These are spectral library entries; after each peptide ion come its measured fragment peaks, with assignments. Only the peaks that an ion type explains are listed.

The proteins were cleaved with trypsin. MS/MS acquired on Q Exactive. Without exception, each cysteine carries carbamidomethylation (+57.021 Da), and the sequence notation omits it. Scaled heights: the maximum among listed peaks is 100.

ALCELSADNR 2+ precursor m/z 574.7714
157.133 40 a2
175.118 13 y1
185.128 34 b2
289.161 74 y2
290.080 35 internal CE
403.165 14 internal LCE
475.224 14 y4
562.255 100 y5
675.342 75 y6
804.389 56 y7
964.415 46 y8
Assignment confidence: almost certain

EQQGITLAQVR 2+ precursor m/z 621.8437
175.119 13 y1
240.097 42 b2-H2O
368.157 11 b3-H2O
425.180 32 b4-H2O
473.283 41 y4
586.365 26 y5
687.413 100 y6
800.502 11 y7
857.524 53 y8
985.582 35 y9
Assignment confidence: almost certain

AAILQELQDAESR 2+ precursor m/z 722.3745
242.148 17 internal LQ
256.164 78 b3
262.151 52 y2
462.232 66 y4
705.316 30 y6
818.403 77 y7
947.444 100 y8
1075.492 90 y9
1188.587 64 y10
Assignment confidence: almost certain

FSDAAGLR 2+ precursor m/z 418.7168
175.118 79 y1
207.112 49 a2
235.107 12 b2
345.222 15 y3
416.261 18 y4
487.299 77 y5
602.317 100 y6
689.354 60 y7
Assignment confidence: almost certain